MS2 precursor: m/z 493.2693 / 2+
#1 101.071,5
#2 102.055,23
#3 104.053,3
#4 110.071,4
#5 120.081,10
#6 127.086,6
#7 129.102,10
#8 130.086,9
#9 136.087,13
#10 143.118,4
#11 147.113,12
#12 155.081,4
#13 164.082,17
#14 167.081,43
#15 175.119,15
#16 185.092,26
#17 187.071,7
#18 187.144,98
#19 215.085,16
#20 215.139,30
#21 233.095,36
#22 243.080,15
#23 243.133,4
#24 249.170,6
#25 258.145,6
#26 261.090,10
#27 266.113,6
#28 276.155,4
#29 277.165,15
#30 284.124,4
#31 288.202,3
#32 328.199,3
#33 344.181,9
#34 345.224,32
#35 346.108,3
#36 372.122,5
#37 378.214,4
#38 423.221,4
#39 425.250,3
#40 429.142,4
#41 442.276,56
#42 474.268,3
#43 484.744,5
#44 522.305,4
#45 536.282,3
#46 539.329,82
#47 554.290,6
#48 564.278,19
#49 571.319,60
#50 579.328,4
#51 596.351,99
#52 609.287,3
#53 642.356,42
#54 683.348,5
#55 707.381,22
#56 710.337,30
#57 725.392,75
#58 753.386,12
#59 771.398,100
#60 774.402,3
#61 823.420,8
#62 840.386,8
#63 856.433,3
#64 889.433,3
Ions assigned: {"175.119": "y1 +R", "288.202": "y2 +I", "345.224": "y3 +G", "474.268": "y4 +E", "571.319": "y5 +P", "642.356": "y6 +A", "771.398": "y7 +E", "215.139": "b2 +TL", "344.181": "b3 +E", "328.199": "y3-NH3", "554.290": "y5-NH3", "753.386": "y7-H2O", "187.144": "a2", "266.113": "PEG-H2O internal", "284.124": "PEG internal", "102.055": "immonium E"}
Shortlist: {"TLEAPEGIR": 0.99}
Mods: none | Elemental formula: C42H72N12O15 | Calculated monoisotopic mass: 984.5240 Da | Cleavages seen: 7 of 8 | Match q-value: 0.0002

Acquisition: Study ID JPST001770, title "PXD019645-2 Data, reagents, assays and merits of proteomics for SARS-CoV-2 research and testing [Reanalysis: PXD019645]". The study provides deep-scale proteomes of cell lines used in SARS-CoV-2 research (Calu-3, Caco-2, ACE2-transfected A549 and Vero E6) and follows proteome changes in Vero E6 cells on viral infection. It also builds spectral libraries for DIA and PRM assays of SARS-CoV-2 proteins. Proteins were proteolysed with trypsin. Note that the instrument was Orbitrap Fusion Lumos.